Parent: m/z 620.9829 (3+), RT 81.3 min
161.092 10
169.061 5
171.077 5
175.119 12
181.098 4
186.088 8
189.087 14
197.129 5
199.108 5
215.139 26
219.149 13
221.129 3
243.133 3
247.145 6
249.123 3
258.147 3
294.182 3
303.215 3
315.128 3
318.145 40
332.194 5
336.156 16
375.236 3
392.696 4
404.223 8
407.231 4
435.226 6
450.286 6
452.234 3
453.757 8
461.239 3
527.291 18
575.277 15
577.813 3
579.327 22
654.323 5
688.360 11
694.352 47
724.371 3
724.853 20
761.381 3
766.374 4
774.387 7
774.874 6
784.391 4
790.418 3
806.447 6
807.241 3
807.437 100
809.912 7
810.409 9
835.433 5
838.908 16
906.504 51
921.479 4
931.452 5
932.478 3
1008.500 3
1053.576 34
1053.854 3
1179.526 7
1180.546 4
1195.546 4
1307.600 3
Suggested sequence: ELPTLKDNDFINEGQK - probable
Calculated mass: 1859.9265 Da
Error: +0.2 ppm
Matched intensity: 16%
Bonds covered: 9 of 15
Species: Mus musculus
Residues whose order the peaks leave open: E1-L2, T4-L5, D7-D9, G14-K16
Assignments:
a2+	215.139
b2+	243.133
y2-NH3+	258.147
y3+	332.194
y4+	461.239
y5+	575.277
y11++	654.323
y6+	688.360
y13++	761.381
y14++	809.912
y14++ M+1	810.409
y7+	835.433
b9-H2O+	1008.500
y10+	1179.526
y11+	1307.600

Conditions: The sample was obtained from Mus musculus. Digestion protease: trypsin. Fragmentation: HCD; instrument: Orbitrap Exploris 480.